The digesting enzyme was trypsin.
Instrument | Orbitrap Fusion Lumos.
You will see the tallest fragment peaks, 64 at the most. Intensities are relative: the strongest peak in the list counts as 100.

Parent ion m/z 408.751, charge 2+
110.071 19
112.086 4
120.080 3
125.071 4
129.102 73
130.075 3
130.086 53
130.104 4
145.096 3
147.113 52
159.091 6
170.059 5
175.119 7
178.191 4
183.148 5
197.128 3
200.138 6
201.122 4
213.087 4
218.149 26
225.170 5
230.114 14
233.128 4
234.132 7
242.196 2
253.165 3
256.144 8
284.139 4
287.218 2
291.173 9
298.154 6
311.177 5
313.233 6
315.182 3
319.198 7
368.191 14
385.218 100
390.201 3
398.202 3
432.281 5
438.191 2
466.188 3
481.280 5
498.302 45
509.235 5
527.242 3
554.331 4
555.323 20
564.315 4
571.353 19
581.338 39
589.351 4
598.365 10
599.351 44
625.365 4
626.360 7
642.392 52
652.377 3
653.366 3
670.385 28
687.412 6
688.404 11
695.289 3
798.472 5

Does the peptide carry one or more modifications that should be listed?
The answer is no.

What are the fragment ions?
385.22 b_3+
129.10 y_1-H2O+
130.09 y_1-NH3+
147.11 y_1+
642.39 a_6+
498.30 b_4+
599.35 b_5+
581.34 b_5-H2O+
670.39 b_6+
218.15 y_2+
571.35 a_5+
368.19 b_3-NH3+
291.17 b_5-H2O++
319.20 y_3+
200.14 y_2-H2O+
432.28 y_4+
481.28 b_4-NH3+
130.10 y_1-H2O+ M+1
201.12 y_2-NH3+
112.09 R-NH3 immonium
652.38 b_6-H2O+
253.17 b_2-NH3+
653.37 b_6-NH3+
242.20 a_2+

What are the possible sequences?
RIDITAK, probable

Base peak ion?
m/z 385.218, ion b_3+, the first 3 residues (RID), charge 1+.